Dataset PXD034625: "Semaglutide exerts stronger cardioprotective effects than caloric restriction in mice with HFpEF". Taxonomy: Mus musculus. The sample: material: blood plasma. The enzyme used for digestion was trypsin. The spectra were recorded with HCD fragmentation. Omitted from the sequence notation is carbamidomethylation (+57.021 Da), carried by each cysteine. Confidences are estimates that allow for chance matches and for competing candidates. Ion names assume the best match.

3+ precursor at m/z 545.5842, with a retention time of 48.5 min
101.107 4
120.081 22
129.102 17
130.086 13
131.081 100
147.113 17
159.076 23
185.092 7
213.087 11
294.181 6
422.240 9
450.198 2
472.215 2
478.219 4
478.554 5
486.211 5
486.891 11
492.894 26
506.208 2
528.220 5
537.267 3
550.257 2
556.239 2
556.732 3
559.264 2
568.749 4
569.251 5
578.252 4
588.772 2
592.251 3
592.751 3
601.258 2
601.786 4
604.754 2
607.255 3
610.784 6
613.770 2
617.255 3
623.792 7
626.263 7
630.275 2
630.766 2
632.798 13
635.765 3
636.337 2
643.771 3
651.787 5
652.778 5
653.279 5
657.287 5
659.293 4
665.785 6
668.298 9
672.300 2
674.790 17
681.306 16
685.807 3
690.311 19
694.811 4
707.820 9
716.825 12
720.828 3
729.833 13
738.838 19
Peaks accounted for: nothing assigned
Plausible peptides: not identified
Neutral mass: 1633.731 Da